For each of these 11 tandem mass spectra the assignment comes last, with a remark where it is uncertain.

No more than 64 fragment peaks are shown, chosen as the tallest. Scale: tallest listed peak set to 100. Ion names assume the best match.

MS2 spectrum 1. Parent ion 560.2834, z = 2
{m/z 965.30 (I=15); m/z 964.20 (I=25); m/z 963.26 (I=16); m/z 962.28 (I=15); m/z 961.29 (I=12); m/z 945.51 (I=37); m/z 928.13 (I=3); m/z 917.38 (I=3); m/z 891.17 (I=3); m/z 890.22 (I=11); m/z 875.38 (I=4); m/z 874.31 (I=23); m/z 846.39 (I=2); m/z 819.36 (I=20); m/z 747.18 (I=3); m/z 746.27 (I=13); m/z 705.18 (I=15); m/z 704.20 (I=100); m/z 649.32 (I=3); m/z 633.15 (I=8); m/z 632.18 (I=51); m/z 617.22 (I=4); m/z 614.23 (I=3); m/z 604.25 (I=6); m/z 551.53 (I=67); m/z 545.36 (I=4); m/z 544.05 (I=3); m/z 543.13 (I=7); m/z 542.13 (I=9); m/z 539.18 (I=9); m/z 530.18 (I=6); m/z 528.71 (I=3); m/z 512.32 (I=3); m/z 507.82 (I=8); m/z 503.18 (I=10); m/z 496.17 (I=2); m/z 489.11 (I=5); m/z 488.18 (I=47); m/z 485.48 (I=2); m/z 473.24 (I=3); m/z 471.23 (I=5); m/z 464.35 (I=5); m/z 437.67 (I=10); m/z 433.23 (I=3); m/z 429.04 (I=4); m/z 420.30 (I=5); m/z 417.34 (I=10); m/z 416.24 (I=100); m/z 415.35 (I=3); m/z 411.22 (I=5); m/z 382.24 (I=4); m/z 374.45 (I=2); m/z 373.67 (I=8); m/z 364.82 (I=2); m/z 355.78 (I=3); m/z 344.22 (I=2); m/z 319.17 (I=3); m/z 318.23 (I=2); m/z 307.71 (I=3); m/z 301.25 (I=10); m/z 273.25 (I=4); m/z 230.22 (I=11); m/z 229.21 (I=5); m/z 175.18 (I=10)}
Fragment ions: 175.18 y1+ | 273.25 a1+ | 301.25 b1+ | 416.24 b2+ | 417.34 b2+ 13C | 471.23 y4-NH3+ | 488.18 y4+ | 489.11 y4+ 13C | 503.18 b3+ | 551.53 precursor-H2O++ | 604.25 a4+ | 614.23 b4-H2O+ | 617.22 y5+ | 632.18 b4+ | 633.15 b4+ 13C | 704.20 y6+ | 705.18 y6+ 13C | 746.27 b5+ | 747.18 b5+ 13C | 819.36 y7+ | 874.31 b6+ | 875.38 b6+ 13C | 917.38 a7+ | 945.51 b7+
Candidate: [+229.1629]-ADSENQAR (99%)

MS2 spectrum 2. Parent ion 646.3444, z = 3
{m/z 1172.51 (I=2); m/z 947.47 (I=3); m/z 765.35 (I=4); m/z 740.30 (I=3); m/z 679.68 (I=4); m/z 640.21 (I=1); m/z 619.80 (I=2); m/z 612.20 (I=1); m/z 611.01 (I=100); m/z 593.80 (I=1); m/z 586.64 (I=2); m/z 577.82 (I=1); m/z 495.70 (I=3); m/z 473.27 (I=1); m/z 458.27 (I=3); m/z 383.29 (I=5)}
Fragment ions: 383.29 y7++ | 458.27 y4+ | 495.70 y9++ | 740.30 b12++ | 765.35 y7+ | 947.47 b7+ | 1172.51 b9+
Candidate: [+229.1629]-DAVTEDSPQPPLPSVR (60%); alternatively another sequence or form (40%)

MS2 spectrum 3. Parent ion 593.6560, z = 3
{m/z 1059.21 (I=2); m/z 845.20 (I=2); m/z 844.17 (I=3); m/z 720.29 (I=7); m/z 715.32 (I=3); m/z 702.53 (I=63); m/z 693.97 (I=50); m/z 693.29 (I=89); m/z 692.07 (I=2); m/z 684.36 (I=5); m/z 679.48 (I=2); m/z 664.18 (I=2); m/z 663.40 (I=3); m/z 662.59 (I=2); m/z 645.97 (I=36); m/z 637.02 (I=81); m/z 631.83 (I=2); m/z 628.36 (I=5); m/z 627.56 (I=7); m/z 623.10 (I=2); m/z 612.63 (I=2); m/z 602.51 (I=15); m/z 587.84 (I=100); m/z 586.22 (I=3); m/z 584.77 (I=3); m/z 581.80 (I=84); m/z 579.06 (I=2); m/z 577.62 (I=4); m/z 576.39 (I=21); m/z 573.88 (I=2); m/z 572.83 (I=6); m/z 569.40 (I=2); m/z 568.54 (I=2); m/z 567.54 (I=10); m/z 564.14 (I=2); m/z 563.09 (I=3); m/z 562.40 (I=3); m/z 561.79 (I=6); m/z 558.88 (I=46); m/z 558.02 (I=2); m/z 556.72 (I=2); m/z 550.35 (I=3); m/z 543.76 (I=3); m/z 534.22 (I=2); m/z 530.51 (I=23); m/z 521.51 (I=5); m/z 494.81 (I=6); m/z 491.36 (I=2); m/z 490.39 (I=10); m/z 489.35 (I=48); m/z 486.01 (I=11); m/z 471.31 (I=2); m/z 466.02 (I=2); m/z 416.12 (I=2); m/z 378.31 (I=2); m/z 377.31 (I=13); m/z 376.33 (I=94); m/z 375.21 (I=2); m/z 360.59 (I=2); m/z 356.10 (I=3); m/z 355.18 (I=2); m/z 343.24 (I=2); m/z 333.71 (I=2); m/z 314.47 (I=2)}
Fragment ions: 376.33 y1+ | 377.31 y1+ 13C | 486.01 b7-H2O++ | 489.35 y2+ | 490.39 y2+ 13C | 494.81 b7++ | 530.51 b8++ | 558.88 b9++ | 576.39 y3+ | 586.22 b3+ | 587.84 precursor-H2O+++ | 602.51 b10++ | 637.02 b11-H2O++ | 645.97 b11++ | 663.40 y4+ | 693.29 b12-H2O++ | 702.53 b12++ | 715.32 b4+ | 720.29 y5+
Candidate: [+229.1629]-EQVEESGAGSSLK[+229.1629] (99%)

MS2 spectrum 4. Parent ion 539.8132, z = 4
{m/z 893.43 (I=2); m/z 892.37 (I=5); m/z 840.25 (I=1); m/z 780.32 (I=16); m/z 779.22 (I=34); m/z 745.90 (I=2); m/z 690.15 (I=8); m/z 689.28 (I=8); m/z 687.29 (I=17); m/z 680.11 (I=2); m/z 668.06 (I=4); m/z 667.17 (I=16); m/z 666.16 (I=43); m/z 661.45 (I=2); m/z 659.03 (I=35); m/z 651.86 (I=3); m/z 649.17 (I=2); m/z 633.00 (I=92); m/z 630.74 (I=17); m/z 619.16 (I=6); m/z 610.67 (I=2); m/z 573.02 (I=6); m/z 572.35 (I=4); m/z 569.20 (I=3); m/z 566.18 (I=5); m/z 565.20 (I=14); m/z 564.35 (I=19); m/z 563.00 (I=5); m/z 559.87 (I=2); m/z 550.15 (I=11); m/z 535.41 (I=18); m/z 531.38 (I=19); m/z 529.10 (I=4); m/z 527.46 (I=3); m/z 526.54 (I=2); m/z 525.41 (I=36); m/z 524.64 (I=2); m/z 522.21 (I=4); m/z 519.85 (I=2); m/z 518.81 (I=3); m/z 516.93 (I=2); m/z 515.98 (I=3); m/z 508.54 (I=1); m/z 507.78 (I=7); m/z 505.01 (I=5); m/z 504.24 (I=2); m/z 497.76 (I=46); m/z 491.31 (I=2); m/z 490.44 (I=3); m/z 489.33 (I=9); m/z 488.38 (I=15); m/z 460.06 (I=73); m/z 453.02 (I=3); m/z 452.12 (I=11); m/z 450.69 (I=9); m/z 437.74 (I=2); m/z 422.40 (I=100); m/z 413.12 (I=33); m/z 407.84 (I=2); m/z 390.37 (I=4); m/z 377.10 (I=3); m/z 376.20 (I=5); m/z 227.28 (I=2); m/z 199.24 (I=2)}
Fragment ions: 422.40 b8+++ | 452.12 y3+ | 453.02 y3+ 13C | 460.06 b9+++ | 497.76 b10+++ | 507.78 b6++ | 531.38 b11+++ | 535.41 precursor-H2O++++ | 564.35 b7++ | 633.00 b8++ | 651.86 y10++ | 666.16 y5+ | 667.17 y5+ 13C | 689.28 b9++ | 779.22 y6+ | 780.32 y6+ 13C | 892.37 y7+ | 893.43 y7+ 13C
Candidate: [+229.1629]-RQLLNC[+57.0215]LHIITLYNR (99%)

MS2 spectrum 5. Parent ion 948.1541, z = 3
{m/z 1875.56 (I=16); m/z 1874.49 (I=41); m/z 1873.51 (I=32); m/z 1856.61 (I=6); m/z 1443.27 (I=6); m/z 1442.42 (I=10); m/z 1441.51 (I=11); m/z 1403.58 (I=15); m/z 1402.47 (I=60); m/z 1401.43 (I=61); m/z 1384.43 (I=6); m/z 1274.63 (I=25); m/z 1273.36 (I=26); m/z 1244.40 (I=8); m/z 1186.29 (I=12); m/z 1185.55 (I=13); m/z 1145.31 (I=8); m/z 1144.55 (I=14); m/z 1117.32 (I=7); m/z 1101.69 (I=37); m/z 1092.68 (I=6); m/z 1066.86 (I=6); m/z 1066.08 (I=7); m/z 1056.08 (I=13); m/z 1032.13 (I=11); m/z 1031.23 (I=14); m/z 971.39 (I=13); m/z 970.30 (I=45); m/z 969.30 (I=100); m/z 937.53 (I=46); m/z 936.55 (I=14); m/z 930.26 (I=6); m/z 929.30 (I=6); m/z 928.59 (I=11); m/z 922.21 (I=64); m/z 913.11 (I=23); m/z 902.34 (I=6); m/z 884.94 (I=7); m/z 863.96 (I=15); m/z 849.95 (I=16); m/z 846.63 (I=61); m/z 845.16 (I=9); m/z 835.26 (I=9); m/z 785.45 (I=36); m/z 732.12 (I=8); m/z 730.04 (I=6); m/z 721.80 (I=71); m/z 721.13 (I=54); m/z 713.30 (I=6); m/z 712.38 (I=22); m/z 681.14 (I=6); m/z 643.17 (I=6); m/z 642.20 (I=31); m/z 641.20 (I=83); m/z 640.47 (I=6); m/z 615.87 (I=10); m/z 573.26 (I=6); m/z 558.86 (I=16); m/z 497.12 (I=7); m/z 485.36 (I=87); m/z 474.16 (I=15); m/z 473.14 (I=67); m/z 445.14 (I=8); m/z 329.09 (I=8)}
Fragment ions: 473.14 y2+ | 474.16 y2+ 13C | 485.36 y7++ | 558.86 y8++ | 615.87 y10++ | 641.20 y4+ | 642.20 y4+ 13C | 712.38 y5+ | 713.30 y5+ 13C | 721.80 y12++ | 732.12 b4+ | 785.45 y13++ | 835.26 b13++ | 845.16 b5+ | 849.95 y14++ | 863.96 b14++ | 902.34 b6+ | 937.53 b15++ | 969.30 y7+ | 970.30 y7+ 13C | 1031.23 b7+ | 1032.13 b7+ 13C | 1056.08 y18++ | 1066.08 b17++ | 1101.69 b18++ | 1144.55 b8+ | 1185.55 b20++ | 1273.36 b9+ | 1384.43 b10-NH3+ | 1401.43 b10+ | 1402.47 b10+ 13C | 1441.51 y12+ | 1442.42 y12+ 13C | 1856.61 b15-NH3+ | 1873.51 b15+ | 1874.49 b15+ 13C
Candidate: [+229.1629]-EPFELGELEQPNGGFPC[+57.0215]APAPK[+229.1629] (99%)

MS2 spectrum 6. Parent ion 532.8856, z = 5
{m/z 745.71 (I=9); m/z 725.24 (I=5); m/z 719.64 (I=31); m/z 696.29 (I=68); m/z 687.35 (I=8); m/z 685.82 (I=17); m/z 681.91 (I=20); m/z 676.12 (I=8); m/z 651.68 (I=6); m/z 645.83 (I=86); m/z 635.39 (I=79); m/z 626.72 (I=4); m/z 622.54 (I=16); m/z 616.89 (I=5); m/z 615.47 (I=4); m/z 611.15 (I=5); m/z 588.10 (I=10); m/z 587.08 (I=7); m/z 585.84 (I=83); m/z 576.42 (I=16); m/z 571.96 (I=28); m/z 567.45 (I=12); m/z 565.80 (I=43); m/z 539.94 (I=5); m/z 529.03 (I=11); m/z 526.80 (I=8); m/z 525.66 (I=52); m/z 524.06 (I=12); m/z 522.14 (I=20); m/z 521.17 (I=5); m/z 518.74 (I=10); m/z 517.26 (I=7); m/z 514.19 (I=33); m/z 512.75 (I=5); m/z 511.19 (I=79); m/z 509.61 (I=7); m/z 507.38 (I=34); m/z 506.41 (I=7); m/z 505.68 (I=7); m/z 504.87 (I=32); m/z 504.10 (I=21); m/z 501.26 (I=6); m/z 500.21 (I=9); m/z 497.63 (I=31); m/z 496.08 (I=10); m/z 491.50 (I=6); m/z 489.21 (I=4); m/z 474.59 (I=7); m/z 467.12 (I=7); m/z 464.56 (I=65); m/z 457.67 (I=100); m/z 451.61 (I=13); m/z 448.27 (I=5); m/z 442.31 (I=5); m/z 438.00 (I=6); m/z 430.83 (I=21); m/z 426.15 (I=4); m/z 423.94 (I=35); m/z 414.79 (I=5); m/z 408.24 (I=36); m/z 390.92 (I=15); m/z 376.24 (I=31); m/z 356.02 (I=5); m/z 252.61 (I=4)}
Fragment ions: 376.24 y1+ | 408.24 b3++ | 504.10 y2+ | 585.84 b6++ | 635.39 b7++ | 645.83 y8++ | 685.82 b8++ | 696.29 y9++ | 745.71 y10++
Candidate: [+229.1629]-EVK[+229.1629]PEEVTC[+57.0215]SEHC[+57.0215]LQK[+229.1629] (99%)

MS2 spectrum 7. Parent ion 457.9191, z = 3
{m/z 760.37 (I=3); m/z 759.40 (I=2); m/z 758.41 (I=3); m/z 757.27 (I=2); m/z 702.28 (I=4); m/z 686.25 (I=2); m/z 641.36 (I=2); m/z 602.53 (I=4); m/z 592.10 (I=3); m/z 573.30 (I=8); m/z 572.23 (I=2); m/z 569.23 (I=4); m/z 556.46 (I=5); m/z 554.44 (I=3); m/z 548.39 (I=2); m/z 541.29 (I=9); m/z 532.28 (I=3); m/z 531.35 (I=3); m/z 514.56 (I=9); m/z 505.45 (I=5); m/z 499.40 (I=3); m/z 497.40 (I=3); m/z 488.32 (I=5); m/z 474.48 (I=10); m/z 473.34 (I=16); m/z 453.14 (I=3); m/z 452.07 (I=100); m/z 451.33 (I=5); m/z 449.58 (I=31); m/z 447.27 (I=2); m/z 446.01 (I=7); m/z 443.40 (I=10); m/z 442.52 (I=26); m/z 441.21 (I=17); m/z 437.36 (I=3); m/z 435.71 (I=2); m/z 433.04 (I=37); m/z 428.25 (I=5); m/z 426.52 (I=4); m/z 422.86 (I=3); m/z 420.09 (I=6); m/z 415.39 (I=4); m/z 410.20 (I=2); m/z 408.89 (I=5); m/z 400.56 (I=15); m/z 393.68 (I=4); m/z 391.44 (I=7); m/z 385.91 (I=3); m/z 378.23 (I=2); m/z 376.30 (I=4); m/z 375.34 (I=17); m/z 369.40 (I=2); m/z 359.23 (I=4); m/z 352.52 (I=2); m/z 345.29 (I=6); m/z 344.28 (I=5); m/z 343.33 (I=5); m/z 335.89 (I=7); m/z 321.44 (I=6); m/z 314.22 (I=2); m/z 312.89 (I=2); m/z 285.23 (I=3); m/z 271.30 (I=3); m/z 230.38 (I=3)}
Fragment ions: 345.29 b1+ | 375.34 y3+ | 376.30 y3+ 13C | 400.56 b5++ | 441.21 b6-H2O++ or b6-NH3++ | 449.58 b6++ | 452.07 precursor-H2O+++ | 514.56 y9++ | 541.29 a3+
Candidate: [+229.1629]-DSHTEVVISR (99%)

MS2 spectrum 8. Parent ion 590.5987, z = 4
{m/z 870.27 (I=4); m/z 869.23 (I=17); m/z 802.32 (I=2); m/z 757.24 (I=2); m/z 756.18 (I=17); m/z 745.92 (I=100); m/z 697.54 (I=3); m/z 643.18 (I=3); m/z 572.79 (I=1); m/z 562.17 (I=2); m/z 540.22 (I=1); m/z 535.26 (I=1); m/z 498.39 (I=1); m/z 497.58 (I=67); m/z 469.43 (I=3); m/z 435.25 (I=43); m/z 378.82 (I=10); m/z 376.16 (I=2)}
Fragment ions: 376.16 y1+ | 378.82 b5++ | 435.25 b6++ | 497.58 y11+++ | 643.18 b4+ | 697.54 y10++ | 745.92 y11++ | 756.18 b5+ | 757.24 b5+ 13C | 869.23 b6+ | 870.27 b6+ 13C
Candidate: [+229.1629]-AVENLIPPVQHSLLDQK[+229.1629] (90%)

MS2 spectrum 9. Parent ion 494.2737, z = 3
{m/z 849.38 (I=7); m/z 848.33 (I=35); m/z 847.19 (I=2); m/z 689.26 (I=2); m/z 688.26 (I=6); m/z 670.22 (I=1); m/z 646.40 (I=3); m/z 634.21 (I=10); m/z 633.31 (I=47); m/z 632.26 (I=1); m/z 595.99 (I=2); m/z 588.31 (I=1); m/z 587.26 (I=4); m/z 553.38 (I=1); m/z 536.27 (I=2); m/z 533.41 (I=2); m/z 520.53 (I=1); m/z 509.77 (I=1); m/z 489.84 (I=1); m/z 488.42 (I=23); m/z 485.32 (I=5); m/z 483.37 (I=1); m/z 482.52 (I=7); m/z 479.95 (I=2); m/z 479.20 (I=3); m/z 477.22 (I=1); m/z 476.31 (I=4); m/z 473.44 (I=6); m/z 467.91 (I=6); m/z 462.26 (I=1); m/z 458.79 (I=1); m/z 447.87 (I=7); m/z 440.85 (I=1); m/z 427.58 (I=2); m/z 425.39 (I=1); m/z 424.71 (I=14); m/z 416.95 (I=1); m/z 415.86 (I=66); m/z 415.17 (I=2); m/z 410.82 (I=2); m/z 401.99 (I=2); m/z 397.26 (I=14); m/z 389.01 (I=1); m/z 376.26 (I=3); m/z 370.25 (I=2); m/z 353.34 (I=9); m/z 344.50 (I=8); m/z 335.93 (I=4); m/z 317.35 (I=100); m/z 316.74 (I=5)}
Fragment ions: 317.35 y3++ | 376.26 y1+ | 397.26 y4++ | 415.86 b5-H2O++ | 424.71 b5++ | 447.87 y5++ | 488.42 precursor-H2O+++ | 536.27 y2+ | 587.26 b3+ | 588.31 b3+ 13C | 633.31 y3+ | 634.21 y3+ 13C | 688.26 b4+ | 689.26 b4+ 13C | 848.33 b5+ | 849.38 b5+ 13C
Candidate: [+229.1629]-IPFTC[+57.0215]PC[+57.0215]K[+229.1629] (99%)

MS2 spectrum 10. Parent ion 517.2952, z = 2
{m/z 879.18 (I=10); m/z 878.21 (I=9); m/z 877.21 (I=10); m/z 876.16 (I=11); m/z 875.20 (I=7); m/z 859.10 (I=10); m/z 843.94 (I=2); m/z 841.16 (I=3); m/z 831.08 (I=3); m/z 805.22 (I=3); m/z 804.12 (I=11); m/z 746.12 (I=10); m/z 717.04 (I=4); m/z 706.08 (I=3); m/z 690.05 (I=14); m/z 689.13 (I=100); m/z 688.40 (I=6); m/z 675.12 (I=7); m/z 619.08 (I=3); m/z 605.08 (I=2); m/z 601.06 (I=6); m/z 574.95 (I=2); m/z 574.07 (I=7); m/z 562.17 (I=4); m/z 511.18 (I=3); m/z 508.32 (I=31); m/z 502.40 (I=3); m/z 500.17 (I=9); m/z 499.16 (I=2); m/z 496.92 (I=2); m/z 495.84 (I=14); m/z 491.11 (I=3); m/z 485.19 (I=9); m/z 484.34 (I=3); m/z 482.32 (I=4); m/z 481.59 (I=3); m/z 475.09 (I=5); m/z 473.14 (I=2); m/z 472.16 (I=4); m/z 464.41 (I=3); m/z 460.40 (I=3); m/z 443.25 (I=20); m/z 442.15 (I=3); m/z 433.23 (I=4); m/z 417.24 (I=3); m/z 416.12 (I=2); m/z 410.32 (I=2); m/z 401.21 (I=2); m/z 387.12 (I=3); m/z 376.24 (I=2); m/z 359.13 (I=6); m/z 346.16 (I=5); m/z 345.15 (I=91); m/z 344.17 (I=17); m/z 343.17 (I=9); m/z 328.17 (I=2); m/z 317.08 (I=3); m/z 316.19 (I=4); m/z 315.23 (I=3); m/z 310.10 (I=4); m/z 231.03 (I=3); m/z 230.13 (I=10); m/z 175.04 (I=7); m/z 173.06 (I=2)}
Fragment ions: 175.04 y1+ | 345.15 y3+ | 475.09 b3+ | 508.32 precursor-H2O++ | 574.07 b4+ | 574.95 b4+ 13C | 689.13 b5+ | 690.05 b5+ 13C | 717.04 y7+ | 746.12 b6+ | 841.16 b7-H2O+ | 859.10 b7+
Candidate: [+229.1629]-SSAVDGLR (95%)

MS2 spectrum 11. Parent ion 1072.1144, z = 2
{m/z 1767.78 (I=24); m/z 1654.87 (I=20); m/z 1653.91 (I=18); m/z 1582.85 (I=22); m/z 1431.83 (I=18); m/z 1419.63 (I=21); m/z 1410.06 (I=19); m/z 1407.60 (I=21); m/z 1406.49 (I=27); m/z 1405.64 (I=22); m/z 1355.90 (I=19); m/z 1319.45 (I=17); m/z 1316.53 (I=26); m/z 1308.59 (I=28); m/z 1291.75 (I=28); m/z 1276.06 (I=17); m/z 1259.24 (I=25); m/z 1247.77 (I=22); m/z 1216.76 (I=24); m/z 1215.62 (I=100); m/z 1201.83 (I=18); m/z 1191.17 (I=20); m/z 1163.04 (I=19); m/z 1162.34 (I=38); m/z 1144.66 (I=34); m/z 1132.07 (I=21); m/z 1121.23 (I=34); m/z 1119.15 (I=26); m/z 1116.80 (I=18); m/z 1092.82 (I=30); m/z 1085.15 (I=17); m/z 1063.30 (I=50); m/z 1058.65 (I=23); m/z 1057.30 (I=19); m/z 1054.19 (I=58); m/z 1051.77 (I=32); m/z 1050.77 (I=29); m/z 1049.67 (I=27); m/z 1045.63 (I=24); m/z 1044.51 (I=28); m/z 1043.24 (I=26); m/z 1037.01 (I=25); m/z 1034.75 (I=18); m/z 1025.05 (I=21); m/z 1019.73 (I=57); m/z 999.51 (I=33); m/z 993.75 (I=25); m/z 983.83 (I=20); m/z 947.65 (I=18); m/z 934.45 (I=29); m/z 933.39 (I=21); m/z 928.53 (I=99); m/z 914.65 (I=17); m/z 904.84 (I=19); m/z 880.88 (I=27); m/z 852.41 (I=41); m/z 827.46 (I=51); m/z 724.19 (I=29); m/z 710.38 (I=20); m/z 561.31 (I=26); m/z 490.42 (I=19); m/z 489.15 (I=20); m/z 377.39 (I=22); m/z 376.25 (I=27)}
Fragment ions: 376.25 y1+ | 490.42 b2+ | 561.31 b3+ | 710.38 y10++ | 827.46 y5+ or y12++ | 852.41 b5+ | 928.53 y6+ | 999.51 b6+ | 1063.30 precursor-H2O++ | 1144.66 y8+ | 1215.62 b8+ | 1216.76 b8+ 13C | 1291.75 y9+ | 1316.53 b9+ | 1419.63 y10+ | 1582.85 y11+ | 1653.91 y12+ | 1654.87 b12+ | 1767.78 b13+
Candidate: [+229.1629]-FIAYQFTDTPLQIK[+229.1629] (99%)

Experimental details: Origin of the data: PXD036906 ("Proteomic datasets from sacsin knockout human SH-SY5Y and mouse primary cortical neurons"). Source species: Mus musculus. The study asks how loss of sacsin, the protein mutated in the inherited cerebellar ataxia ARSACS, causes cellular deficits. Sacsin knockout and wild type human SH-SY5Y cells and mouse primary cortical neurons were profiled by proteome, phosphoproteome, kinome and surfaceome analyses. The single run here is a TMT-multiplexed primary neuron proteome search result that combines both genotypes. Proteolytic enzyme: trypsin. Fragmentation was done with CID. Fragment masses are of low resolution, good to about 0.5 m/z.